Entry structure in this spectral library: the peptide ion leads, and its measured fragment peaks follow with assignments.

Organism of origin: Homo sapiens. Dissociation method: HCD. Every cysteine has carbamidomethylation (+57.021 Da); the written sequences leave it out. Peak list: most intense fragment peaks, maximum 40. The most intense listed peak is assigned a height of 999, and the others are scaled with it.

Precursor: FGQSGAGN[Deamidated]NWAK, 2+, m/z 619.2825
1016.45, 63 y10-NH3 | 905.40, 634 y9 | 818.37, 427 y8 | 780.44, 206 | 775.23, 73 | 761.35, 90 y7 | 733.55, 85 | 733.43, 84
690.32, 403 y6 | 681.38, 79 | 645.46, 67 | 633.30, 65 y5 | 610.76, 60 p-NH3^2+ | 518.27, 378 y4 | 508.23, 223 y10-H2O^2+ | 404.23, 106 y3
348.15, 87 | 333.15, 122 b3 | 256.09, 91 | 233.13, 77 | 222.12, 111 | 218.15, 110 y2 | 216.10, 101 int(QS) | 205.10, 114 b2
203.10, 502 | 198.09, 63 int(QS-H2O) | 186.09, 94 int(GQ) | 185.09, 60 | 181.14, 89 | 173.13, 77 | 147.11, 72 y1 | 136.08, 104
135.12, 91 | 130.09, 98 y1-NH3 | 129.10, 110 y1-H2O | 126.06, 69 | 120.08, 999 F immonium | 110.07, 236 | 101.07, 756 Q immonium | 86.10, 388
Match probability: 90%
Next best: FGQSGAGNN[Deamidated]WAK, probability 10%

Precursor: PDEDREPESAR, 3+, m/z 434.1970
942.43, 32 y8-NH3 | 871.34, 44 | 688.33, 59 y6 | 658.35, 55 | 645.25, 35 | 602.26, 999 y10^2+ | 593.75, 43 y10-NH3^2+ | 593.26, 63 y10-H2O^2+
559.28, 161 y5 | 557.79, 43 | 554.34, 37 | 548.79, 56 | 544.75, 286 y9^2+ | 535.75, 42 y9-H2O^2+ | 529.79, 35 | 493.27, 78
480.23, 149 y8^2+ | 473.25, 75 | 466.28, 56 | 428.29, 41 | 428.22, 224 | 424.72, 38 | 422.72, 140 y7^2+ | 422.21, 123
411.71, 33 | 400.27, 64 | 378.68, 87 | 378.18, 55 | 369.22, 46 | 362.22, 51 | 333.19, 85 y3 | 312.18, 144
245.08, 63 int(DE) | 217.08, 37 int(ES) | 213.09, 64 b2 | 185.09, 67 a2 | 175.12, 252 y1 | 171.08, 38 | 158.09, 44 y1-NH3 | 129.10, 171
Match probability: 99%

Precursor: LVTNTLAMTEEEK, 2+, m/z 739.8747
1266.59, 394 y11 | 1249.56, 171 y11-NH3 | 1248.59, 50 | 1165.54, 138 y10 | 1147.53, 37 y10-H2O | 1051.50, 295 y9 | 1033.49, 87 y9-H2O | 950.45, 486 y8
839.37, 43 | 837.37, 979 y7 | 766.33, 523 y6 | 748.31, 39 | 635.29, 403 y5 | 544.21, 37 | 534.24, 159 y4 | 517.24, 46 y9-H2O^2+
516.23, 83 y4-H2O | 511.29, 42 b5-H2O | 412.22, 101 | 405.20, 105 y3 | 387.19, 179 y3-H2O | 360.14, 51 int(TEE) | 317.15, 199 int(TNT) | 314.21, 92 b3
299.14, 217 int(TNT-H2O) | 296.20, 39 b3-H2O | 294.95, 154 | 276.16, 137 y2 | 258.15, 155 y2-H2O | 240.14, 45 | 231.10, 48 int(TE) | 216.10, 263 int(TN)
213.16, 358 b2 | 201.12, 44 int(VT) | 198.09, 90 int(TN-H2O) | 185.17, 999 a2 | 147.11, 55 y1 | 136.08, 110 | 130.09, 44 y1-NH3 | 129.10, 112 y1-H2O
Match probability: 99%

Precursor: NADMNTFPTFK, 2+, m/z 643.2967
1100.51, 400 y9 | 993.62, 87 | 985.47, 245 y8 | 937.45, 76 | 880.55, 163 | 854.44, 318 y7 | 837.41, 79 y7-NH3 | 774.39, 89
767.46, 212 | 740.39, 196 y6 | 666.41, 180 | 661.31, 247 | 639.35, 254 y5 | 492.28, 999 y4 | 474.27, 166 y4-H2O | 469.23, 170
406.20, 88 | 364.23, 83 | 301.11, 281 b3 | 294.18, 201 y2 | 293.11, 599 | 272.16, 88 | 265.12, 475 | 248.21, 84
230.11, 518 | 215.14, 156 | 187.14, 152 | 186.09, 772 b2 | 169.06, 183 b2-NH3 | 158.09, 830 a2 | 157.13, 393 | 147.11, 81 y1
141.07, 319 | 136.08, 902 | 135.12, 453 | 129.10, 77 y1-H2O | 120.08, 161 F immonium | 110.07, 175 | 104.05, 183 M immonium | 89.10, 119
Match probability: 99%